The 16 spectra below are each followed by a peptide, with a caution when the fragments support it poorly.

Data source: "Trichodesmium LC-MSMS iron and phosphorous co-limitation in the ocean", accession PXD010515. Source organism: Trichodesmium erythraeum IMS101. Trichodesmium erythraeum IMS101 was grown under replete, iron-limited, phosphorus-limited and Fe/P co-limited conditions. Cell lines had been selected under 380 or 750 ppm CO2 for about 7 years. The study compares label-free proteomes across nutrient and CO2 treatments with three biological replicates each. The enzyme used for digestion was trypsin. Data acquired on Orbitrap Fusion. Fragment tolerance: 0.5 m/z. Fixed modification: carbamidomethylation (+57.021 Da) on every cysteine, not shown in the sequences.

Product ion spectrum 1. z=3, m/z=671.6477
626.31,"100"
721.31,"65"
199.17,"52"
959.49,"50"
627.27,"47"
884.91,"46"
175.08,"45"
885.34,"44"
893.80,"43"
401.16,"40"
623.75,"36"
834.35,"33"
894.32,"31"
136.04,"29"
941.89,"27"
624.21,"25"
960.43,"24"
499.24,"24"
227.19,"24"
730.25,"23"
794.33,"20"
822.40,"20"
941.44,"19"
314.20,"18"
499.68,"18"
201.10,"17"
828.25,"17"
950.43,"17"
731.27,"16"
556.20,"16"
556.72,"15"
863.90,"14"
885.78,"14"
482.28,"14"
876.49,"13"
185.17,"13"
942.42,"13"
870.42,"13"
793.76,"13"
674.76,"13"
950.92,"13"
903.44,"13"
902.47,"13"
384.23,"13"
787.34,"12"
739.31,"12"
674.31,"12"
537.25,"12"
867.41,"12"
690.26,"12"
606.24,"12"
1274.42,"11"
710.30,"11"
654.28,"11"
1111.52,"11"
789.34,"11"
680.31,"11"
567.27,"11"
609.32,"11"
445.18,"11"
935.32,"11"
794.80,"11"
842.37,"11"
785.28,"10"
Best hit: ILSLMDEVDGYIPQPER, carrying a calcium ion in place of two protons (+37.947 Da) at an undetermined site (90%)
Annotation: 136.04 Imm-Y, 175.08 y1, 199.17 a2, 201.10 y3++, 227.19 b2, 314.20 b3, 384.23 y3-NH3, 401.16 y3, 556.20 b10++, 606.24 y10++, 609.32 y5-NH3, 626.31 y5, 627.27 y5 isotope, 739.31 y6, 794.33 y13++, 884.91 y15-H2O++, 893.80 y15++, 902.47 y7, 941.44 y8-H2O or y16-H2O++, 950.43 y16++, 959.49 y8, 960.43 y8 isotope, 1111.52 b10, 1274.42 b11

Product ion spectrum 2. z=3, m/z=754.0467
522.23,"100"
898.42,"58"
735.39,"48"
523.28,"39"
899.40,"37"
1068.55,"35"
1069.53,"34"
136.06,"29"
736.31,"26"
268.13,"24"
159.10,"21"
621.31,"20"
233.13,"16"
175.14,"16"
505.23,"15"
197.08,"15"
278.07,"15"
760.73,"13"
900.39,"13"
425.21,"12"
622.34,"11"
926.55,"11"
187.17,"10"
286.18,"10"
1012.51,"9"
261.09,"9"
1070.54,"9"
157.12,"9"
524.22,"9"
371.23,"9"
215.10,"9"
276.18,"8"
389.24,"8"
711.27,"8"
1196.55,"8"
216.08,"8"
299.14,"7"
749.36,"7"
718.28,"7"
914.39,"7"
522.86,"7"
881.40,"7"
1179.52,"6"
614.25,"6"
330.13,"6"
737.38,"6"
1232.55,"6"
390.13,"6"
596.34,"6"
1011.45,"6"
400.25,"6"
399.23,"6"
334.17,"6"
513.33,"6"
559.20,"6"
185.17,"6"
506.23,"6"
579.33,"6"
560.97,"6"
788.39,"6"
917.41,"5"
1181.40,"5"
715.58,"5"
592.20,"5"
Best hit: ITAINTSTDFQGLYNVPSYR (99%)
Annotation: 136.06 Imm-Y, 157.12 y1-H2O, 175.14 y1, 187.17 a2, 197.08 b2-H2O, 215.10 b2, 268.13 b3-H2O, 286.18 b3, 371.23 a4, 399.23 b4, 425.21 y3, 505.23 y4-NH3, 513.33 b5, 522.23 y4, 596.34 b6-H2O, 614.25 b6, 621.31 y5, 718.28 y6-NH3, 735.39 y6, 736.31 y6 isotope, 881.40 y7-NH3, 898.42 y7, 899.40 y7 isotope, 917.41 b9, 1011.45 y8, 1068.55 y9, 1196.55 y10, 1232.55 b12-NH3

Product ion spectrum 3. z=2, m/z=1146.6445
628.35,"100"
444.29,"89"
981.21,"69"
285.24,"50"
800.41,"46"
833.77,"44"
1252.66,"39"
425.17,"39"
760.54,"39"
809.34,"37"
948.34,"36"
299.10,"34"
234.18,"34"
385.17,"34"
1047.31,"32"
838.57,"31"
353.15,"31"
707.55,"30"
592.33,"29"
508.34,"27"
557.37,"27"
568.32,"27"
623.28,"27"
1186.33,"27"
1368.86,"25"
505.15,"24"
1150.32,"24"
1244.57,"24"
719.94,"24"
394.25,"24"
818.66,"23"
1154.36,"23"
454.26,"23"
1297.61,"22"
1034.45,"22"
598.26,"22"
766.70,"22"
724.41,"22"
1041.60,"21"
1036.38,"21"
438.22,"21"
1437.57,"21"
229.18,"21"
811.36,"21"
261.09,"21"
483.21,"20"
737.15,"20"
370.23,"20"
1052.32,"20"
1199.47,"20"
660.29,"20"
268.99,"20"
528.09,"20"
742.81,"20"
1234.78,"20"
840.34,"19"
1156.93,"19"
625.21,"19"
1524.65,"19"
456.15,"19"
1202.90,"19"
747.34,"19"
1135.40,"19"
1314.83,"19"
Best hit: VGQLITSGVNAPLEIGN[Deamidated]ALPLSK (85%)
Annotation: 234.18 y2, 285.24 b3, 370.23 a4, 444.29 y4, 557.37 y5, 628.35 y6, 800.41 y8, 948.34 y19++, 1252.66 y12

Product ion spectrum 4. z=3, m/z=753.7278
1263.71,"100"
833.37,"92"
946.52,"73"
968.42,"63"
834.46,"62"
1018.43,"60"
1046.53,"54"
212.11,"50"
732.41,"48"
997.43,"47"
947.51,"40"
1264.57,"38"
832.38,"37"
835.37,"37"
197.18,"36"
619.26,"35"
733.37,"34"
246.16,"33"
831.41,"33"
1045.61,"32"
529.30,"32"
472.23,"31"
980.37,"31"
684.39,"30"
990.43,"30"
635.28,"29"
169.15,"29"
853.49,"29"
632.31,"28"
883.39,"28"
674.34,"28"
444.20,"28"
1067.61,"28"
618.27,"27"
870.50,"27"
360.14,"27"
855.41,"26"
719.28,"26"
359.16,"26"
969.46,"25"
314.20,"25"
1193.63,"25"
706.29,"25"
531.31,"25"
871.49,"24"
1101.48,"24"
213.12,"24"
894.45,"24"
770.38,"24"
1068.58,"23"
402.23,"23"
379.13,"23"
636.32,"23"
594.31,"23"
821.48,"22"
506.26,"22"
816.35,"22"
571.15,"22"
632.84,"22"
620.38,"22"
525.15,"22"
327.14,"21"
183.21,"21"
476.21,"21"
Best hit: no reliable match

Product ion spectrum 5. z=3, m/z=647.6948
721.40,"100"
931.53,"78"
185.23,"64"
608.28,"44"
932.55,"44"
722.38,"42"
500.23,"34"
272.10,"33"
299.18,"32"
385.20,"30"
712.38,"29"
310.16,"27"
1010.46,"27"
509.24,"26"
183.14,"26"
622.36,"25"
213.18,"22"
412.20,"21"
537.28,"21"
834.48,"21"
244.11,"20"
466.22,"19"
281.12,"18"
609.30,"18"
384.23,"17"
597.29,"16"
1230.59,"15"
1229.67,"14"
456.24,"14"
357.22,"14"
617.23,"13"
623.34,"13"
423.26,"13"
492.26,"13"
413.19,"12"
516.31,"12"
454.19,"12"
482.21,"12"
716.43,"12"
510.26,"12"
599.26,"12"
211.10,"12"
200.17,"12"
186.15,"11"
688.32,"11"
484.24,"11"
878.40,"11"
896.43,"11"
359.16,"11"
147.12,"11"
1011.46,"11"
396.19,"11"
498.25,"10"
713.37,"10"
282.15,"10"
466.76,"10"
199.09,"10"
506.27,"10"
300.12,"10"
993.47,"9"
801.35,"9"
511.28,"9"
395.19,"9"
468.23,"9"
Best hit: LVN[Deamidated]GVLDPSNPILANIYK (95%)
Annotation: 147.12 y1, 185.23 a2, 213.18 b2, 299.18 b6++, 310.16 y2, 385.20 b4, 423.26 y3, 456.24 a5, 466.22 b5-H2O or y8++, 484.24 b5, 537.28 y4, 597.29 b6, 608.28 y5, 609.30 y5 isotope, 712.38 b7, 713.37 b7 isotope, 721.40 y6, 722.38 y6 isotope, 834.48 y7, 878.40 b9-H2O, 896.43 b9, 931.53 y8, 932.55 y8 isotope, 1010.46 b10, 1011.46 b10 isotope, 1229.67 y11

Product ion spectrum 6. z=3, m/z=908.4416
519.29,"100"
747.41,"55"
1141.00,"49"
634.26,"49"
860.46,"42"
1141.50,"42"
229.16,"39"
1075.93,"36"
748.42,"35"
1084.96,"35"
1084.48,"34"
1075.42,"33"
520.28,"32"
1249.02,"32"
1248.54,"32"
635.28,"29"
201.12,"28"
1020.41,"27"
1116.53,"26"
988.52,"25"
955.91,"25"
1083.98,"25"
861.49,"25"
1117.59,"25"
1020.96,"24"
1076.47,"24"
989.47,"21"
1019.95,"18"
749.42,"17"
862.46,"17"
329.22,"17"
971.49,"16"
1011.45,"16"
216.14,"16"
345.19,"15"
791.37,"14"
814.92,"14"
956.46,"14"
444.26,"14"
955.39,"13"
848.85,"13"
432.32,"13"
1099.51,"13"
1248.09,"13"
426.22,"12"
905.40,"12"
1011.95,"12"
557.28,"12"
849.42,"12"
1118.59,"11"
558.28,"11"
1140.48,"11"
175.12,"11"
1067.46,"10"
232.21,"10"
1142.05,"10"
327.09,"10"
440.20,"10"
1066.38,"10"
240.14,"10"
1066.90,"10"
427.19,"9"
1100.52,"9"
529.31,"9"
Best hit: VESQLQETLDENAQQQLIDSSIGR with a sodium ion in place of a proton (+21.982 Da) (unlocalised) (90%)
Annotation: 175.12 y1, 201.12 a2, 229.16 b2, 232.21 y2, 345.19 y3, 426.22 b4-H2O, 432.32 y4, 444.26 b4, 519.29 y5, 520.28 y5 isotope, 529.31 a5, 557.28 b5, 634.26 y6, 747.41 y7, 791.37 y14++, 848.85 y15++, 860.46 y8, 861.49 y8 isotope, 905.40 y16++, 955.91 y17++, 971.49 y9-NH3, 988.52 y9, 1019.95 y18++, 1084.48 y19++, 1099.51 y10-NH3, 1100.52 y10-NH3 isotope, 1116.53 y10, 1141.00 y20++, 1248.54 y22++

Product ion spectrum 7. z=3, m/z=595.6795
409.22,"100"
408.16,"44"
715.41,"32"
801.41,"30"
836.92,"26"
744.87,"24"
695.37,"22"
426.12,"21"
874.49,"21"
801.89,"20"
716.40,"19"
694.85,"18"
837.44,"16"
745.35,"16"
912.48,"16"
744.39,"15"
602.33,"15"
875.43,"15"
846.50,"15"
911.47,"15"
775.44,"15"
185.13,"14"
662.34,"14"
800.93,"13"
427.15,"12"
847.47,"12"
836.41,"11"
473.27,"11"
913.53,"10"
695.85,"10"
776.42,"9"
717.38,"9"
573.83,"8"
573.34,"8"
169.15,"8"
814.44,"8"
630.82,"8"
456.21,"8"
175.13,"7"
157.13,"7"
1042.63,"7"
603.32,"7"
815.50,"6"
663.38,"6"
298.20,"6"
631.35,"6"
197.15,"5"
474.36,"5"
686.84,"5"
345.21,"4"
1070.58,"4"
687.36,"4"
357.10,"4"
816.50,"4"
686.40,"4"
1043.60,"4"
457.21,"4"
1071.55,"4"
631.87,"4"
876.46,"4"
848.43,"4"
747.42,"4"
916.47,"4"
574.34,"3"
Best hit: IALVQDLVPVLEQVAR and a sodium ion in place of a proton (+21.982 Da), position not fixed by the fragments (90%)
Annotation: 175.13 y1, 185.13 b2, 298.20 b3, 345.21 y3, 408.16 y7++, 473.27 y4, 602.33 y5, 603.32 y5 isotope, 630.82 y11++, 662.34 b6, 663.38 b6 isotope, 695.37 y12++, 715.41 y6, 716.40 y6 isotope, 744.87 y13++, 747.42 a7, 775.44 b7, 776.42 b7 isotope, 801.41 y14++, 814.44 y7, 836.92 y15++, 874.49 b8, 875.43 b8 isotope, 911.47 y8, 1070.58 b10

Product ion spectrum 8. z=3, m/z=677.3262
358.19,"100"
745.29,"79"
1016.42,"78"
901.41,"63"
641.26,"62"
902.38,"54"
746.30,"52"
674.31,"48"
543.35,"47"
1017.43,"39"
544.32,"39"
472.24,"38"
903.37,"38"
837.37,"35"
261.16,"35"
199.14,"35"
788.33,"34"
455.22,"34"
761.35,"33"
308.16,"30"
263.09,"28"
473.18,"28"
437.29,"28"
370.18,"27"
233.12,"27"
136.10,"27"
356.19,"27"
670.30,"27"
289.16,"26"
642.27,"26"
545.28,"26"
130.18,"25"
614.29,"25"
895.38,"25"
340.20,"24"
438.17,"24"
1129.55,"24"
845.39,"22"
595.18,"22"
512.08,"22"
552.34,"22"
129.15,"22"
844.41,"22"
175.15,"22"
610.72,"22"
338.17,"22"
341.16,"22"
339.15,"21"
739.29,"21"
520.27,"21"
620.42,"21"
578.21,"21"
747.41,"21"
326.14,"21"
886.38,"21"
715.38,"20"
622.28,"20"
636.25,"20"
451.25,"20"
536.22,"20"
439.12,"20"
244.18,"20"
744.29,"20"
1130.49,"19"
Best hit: LGHM[Oxidation]WPYIN[Deamidated]GVAMANPNK (70%)
Annotation: 136.10 Imm-Y, 261.16 y2, 308.16 b3, 340.20 y3-H2O, 358.19 y3, 451.25 y9++ or b7++, 455.22 b4, 472.24 y4, 543.35 y5, 641.26 b5, 642.27 b5 isotope, 674.31 y6, 744.29 b13++, 745.29 y7, 788.33 y14++, 837.37 b15++, 844.41 y8, 901.41 y9 or b7, 1016.42 y10, 1017.43 y10 isotope, 1129.55 y11 or b9

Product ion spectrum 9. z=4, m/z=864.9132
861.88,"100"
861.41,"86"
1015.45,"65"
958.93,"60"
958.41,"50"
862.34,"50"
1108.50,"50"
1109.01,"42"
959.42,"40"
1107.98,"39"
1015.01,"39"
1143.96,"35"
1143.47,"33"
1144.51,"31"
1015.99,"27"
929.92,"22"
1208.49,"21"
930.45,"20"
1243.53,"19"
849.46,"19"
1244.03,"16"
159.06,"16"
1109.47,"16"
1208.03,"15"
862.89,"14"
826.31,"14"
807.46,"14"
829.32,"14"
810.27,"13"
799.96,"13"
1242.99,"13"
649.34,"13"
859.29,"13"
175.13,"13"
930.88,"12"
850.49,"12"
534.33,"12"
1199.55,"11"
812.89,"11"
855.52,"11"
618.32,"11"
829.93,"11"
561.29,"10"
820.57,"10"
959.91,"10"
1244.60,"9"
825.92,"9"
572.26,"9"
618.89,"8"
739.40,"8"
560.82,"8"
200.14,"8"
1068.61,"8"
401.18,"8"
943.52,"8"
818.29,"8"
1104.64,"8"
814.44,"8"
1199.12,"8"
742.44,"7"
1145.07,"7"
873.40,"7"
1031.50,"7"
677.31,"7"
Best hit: VGPM[Oxidation]NN[Deamidated]GDGLAQAWLGHPIFEDRDGEELFVR (65%); else VGPM[Oxidation]N[Deamidated]NGDGLAQAWLGHPIFEDRDGEELFVR (10%); else VGPM[Oxidation]NNGDGLAQ[Deamidated]AWLGHPIFEDRDGEELFVR (10%)
Annotation for the leading candidate: 159.06 Imm-W, 175.13 y1, 401.18 b4, 534.33 y4, 560.82 y9++, 618.32 y10++, 677.31 y17+++, 739.40 y18+++, 799.96 b16++, 812.89 y13++, 829.32 y21+++, 849.46 y7, 850.49 y7 isotope, 859.29 b9, 861.41 y14++, 929.92 y15++, 943.52 y25+++, 958.93 y16++, 1015.45 y17++, 1068.61 y28+++, 1108.50 y18++, 1143.96 y19++, 1208.03 y20++, 1243.53 y21++

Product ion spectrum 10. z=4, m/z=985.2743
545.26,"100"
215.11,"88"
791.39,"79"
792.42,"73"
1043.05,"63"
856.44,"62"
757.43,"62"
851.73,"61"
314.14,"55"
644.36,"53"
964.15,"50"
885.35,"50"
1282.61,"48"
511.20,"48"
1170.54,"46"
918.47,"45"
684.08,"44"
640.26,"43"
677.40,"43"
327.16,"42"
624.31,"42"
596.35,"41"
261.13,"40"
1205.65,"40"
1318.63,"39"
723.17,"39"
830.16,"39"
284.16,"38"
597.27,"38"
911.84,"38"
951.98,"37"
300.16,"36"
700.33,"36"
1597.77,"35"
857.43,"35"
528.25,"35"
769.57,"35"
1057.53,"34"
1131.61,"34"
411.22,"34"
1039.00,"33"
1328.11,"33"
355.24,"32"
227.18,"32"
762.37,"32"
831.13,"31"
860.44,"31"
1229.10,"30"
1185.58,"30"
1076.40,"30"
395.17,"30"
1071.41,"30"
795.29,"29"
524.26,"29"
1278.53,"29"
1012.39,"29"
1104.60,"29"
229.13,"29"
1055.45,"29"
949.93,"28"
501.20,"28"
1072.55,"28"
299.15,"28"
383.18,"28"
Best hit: TLVLNVGYSKPVEM[Oxidation]PAPEGINIAVENNTNVIVNGINK selected as M+1 (85%)
Annotation: 215.11 b2, 261.13 y2, 314.14 b3, 524.26 b5-NH3, 545.26 y5, 640.26 b6, 644.36 y6, 757.43 y7, 856.44 y8, 857.43 y8 isotope, 860.44 b8, 1057.53 b10-H2O, 1071.41 y10, 1104.60 b21-H2O++, 1185.58 y11, 1205.65 b23++

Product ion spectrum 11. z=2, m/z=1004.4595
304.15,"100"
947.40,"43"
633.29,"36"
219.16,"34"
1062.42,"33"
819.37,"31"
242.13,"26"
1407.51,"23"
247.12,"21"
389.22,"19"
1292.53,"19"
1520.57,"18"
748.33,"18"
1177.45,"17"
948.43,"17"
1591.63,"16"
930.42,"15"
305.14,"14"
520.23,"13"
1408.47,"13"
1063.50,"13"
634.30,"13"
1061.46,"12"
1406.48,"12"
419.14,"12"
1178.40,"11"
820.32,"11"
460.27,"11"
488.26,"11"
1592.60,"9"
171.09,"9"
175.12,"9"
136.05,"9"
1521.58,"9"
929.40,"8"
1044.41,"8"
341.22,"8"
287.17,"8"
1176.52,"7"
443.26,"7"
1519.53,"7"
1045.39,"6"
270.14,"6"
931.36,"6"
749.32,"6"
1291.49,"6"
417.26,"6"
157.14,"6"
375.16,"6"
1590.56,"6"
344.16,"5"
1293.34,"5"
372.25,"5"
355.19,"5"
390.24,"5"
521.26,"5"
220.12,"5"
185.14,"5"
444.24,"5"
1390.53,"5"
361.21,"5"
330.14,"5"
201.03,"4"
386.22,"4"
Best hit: FVGLALDDDN[Deamidated]QADLTDER (90%); else FVGLALDDDNQ[Deamidated]ADLTDER (5%)
Annotation for the leading candidate: 157.14 y1-H2O, 175.12 y1, 219.16 a2, 247.12 b2, 304.15 y2 or b3, 389.22 a4, 417.26 b4, 419.14 y3, 460.27 a5, 488.26 b5, 520.23 y4, 521.26 y4 isotope, 633.29 y5, 634.30 y5 isotope, 748.33 y6, 749.32 y6 isotope, 819.37 y7, 820.32 y7 isotope, 930.42 y8-NH3, 931.36 y8-NH3 isotope, 947.40 y8, 948.43 y8 isotope, 1061.46 b10, 1062.42 y9, 1063.50 y9 isotope, 1177.45 y10, 1178.40 y10 isotope, 1292.53 y11, 1293.34 y11 isotope, 1390.53 y12-NH3, 1407.51 y12, 1408.47 y12 isotope, 1520.57 y13, 1521.58 y13 isotope, 1591.63 y14, 1592.60 y14 isotope

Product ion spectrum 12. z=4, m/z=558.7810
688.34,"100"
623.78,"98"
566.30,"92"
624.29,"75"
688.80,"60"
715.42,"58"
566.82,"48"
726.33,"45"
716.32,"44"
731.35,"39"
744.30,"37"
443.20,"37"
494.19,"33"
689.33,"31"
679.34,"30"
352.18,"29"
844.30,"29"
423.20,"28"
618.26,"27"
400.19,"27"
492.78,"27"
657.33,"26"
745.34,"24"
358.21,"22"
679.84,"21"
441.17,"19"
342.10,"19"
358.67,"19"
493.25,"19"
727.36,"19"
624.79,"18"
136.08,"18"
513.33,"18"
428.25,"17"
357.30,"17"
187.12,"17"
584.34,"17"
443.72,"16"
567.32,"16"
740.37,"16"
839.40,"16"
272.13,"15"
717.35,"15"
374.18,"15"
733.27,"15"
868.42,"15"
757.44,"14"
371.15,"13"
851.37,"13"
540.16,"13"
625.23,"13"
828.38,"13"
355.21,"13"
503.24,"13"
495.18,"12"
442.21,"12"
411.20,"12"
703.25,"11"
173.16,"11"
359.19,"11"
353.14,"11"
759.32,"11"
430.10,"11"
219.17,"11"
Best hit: N[Deamidated]VHAAYSLEDFVQSLERPR (95%)
Annotation: 136.08 Imm-Y, 187.12 a2, 272.13 y2, 352.18 b3, 423.20 b4, 428.25 y3, 443.20 y7++, 494.19 b5 or b9++, 566.30 y9++, 623.78 y10++, 657.33 b6, 688.34 y11++, 726.33 b7-H2O, 740.37 y6-NH3, 744.30 b7, 757.44 y6, 839.40 b8-H2O, 868.42 y7-NH3

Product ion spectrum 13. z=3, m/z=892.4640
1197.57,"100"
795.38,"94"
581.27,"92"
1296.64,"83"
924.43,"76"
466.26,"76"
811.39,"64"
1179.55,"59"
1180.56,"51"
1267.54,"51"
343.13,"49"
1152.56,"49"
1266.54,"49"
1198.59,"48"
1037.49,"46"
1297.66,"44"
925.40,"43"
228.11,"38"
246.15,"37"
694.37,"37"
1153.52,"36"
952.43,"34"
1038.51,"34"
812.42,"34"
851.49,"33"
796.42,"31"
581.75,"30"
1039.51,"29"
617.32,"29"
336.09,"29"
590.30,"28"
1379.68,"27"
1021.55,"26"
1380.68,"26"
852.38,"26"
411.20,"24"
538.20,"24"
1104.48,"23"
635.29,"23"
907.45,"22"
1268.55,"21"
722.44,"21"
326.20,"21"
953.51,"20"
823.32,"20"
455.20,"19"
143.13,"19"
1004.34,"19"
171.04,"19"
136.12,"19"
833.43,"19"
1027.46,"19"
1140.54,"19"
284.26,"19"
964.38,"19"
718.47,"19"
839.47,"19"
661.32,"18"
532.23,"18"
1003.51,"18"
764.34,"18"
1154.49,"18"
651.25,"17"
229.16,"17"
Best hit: AVILTHSETSTGVLNDLETIN[Deamidated]GYVK (99%)
Annotation: 136.12 Imm-Y, 143.13 a2, 171.04 b2, 228.11 y2-H2O, 246.15 y2, 284.26 b3, 466.26 y4, 581.27 y5, 590.30 b12-H2O++, 617.32 b6-H2O, 635.29 b6, 694.37 y6, 722.44 b7, 795.38 y7, 796.42 y7 isotope, 833.43 b8-H2O, 851.49 b8, 907.45 y8-NH3, 924.43 y8, 925.40 y8 isotope, 952.43 b9, 953.51 b9 isotope, 1037.49 y9, 1038.51 y9 isotope, 1140.54 b11, 1152.56 y10, 1153.52 y10 isotope, 1197.57 b12, 1198.59 b12 isotope, 1266.54 y11, 1296.64 b13, 1297.66 b13 isotope, 1379.68 y12, 1380.68 y12 isotope

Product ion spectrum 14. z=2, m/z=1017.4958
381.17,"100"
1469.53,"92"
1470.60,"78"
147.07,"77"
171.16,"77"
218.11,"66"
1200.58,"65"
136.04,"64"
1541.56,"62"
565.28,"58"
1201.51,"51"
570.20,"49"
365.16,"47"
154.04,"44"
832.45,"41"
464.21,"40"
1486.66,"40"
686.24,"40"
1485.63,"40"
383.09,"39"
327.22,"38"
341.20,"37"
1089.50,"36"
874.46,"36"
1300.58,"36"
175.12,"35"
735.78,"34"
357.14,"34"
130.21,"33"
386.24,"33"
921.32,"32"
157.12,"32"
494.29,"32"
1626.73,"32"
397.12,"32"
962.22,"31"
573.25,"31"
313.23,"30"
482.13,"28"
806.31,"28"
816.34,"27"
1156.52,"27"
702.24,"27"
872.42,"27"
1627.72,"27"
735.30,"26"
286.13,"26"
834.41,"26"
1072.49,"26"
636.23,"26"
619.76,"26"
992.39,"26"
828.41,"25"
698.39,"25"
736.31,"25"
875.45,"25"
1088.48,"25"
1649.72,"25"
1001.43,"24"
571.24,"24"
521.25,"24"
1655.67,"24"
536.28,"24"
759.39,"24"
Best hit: LASNYDAVAQEAVDAIYAK, carrying a sodium ion in place of a proton (+21.982 Da) at an undetermined site (90%)
Annotation: 136.04 Imm-Y, 147.07 y1, 157.12 a2, 218.11 y2, 381.17 y3, 386.24 b4, 494.29 y4, 521.25 a5, 565.28 y5, 636.23 a6, 702.24 y6, 735.30 b7, 806.31 a8, 816.34 b8-H2O, 834.41 b8, 872.42 y8, 1001.43 y9, 1200.58 y11, 1201.51 y11 isotope, 1469.53 b14, 1470.60 b14 isotope, 1485.63 y14, 1486.66 y14 isotope

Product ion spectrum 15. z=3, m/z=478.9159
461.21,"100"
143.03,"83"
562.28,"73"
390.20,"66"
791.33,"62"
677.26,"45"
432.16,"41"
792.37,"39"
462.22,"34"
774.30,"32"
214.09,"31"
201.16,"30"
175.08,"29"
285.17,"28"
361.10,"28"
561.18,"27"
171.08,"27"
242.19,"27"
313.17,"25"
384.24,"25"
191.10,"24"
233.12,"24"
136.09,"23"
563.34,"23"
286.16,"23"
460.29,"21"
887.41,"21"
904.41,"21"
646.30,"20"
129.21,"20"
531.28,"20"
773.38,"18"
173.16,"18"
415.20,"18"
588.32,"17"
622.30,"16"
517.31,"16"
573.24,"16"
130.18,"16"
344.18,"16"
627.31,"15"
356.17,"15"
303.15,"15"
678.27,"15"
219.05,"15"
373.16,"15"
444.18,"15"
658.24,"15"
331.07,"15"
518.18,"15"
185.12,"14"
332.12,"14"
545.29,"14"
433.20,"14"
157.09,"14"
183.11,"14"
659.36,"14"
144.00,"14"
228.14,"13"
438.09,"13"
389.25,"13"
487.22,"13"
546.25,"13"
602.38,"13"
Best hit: AAAVAFINN[Deamidated]TASQR (95%)
Annotation: 143.03 b2, 157.09 y1-H2O or b4++, 175.08 y1, 214.09 b3, 285.17 y2-H2O or a4, 303.15 y2, 313.17 b4, 356.17 a5, 373.16 y3-NH3, 384.24 b5, 390.20 y3, 461.21 y4, 462.22 y4 isotope, 531.28 b6, 545.29 y5-NH3, 562.28 y5, 563.34 y5 isotope, 677.26 y6, 678.27 y6 isotope, 791.33 y7, 792.37 y7 isotope, 887.41 y8-NH3, 904.41 y8

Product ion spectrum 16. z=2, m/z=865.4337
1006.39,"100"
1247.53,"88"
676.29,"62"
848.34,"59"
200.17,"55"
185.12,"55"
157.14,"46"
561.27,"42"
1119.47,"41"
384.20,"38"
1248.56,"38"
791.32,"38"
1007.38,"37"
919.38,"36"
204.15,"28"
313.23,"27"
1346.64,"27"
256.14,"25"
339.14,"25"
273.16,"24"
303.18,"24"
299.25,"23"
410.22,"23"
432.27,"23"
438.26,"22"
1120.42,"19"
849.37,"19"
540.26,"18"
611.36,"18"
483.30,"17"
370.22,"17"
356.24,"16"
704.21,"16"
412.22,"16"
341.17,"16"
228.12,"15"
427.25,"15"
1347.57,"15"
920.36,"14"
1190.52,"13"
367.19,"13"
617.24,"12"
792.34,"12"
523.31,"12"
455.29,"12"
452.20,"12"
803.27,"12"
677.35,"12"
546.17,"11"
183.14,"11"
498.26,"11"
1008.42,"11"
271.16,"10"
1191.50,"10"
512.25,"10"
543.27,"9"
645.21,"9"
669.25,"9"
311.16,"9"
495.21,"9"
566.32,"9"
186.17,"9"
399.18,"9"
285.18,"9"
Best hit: AIAQVGAISAGN[Deamidated]DEEVGK (98%)
Annotation: 157.14 a2, 185.12 b2, 204.15 y2, 228.12 a3, 256.14 b3, 285.18 y3-H2O, 303.18 y3, 356.24 a4, 367.19 b4-NH3, 384.20 b4, 432.27 y4, 455.29 a5, 483.30 b5, 512.25 a6, 523.31 b6-NH3, 540.26 b6, 543.27 y5-H2O, 561.27 y5, 611.36 b7, 676.29 y6, 677.35 y6 isotope, 791.32 y7, 792.34 y7 isotope, 848.34 y8, 849.37 y8 isotope, 919.38 y9, 920.36 y9 isotope, 1006.39 y10, 1007.38 y10 isotope, 1119.47 y11, 1120.42 y11 isotope, 1190.52 y12, 1191.50 y12 isotope, 1247.53 y13, 1248.56 y13 isotope, 1346.64 y14, 1347.57 y14 isotope